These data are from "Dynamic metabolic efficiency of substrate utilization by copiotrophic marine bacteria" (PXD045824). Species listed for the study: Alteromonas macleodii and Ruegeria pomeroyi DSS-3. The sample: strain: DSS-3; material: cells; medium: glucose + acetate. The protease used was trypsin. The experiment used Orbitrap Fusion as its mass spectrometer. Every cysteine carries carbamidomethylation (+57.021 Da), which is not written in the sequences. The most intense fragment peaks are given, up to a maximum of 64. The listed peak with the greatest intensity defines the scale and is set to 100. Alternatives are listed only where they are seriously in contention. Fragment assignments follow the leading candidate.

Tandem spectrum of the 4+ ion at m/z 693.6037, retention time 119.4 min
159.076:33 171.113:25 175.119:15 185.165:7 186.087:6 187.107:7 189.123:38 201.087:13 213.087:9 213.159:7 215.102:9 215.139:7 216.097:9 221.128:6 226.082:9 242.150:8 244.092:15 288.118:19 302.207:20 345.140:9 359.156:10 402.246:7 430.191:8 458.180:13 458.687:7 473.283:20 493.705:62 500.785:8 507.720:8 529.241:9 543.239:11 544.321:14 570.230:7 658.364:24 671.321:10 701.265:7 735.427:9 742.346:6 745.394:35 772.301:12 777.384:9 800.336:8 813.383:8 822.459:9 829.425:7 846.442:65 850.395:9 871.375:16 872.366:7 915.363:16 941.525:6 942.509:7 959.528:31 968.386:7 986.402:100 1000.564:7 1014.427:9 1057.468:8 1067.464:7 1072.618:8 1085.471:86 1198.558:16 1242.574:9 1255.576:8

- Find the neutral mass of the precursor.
  2770.386 Da, i.e. (m/z − 1.00728) × 4.

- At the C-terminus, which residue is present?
  Arginine, R.

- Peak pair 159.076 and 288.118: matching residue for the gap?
  The two peaks differ by 129.042; this matches glutamate (E), residue mass 129.043.

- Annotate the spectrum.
  y1 = 175.119, y3 = 402.246, y4 = 473.283, y5 = 544.321, y6 = 658.364, y7 = 745.394, y8 = 846.442, y9 = 959.528, y10 = 1072.618, b2 = 159.076, b3 = 288.118, b4 = 359.156, b5 = 430.191, b13 = 1242.574, b17++ = 850.395, internal-AAV = 242.150, internal-TNE = 345.140

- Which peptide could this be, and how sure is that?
  SAEAAAAVRDANDLTNELLTSNAANLR (99%)

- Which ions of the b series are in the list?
  b2, b3, b4, b5, b13 and b17.

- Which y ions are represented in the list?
  y1, y3, y4, y5, y6, y7, y8, y9 and y10.

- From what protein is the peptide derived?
  Tellurite resistance protein (SPO2986, Q5LP64, Ruegeria pomeroyi), residues 287 to 313.

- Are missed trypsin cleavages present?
  n = 1; after R9.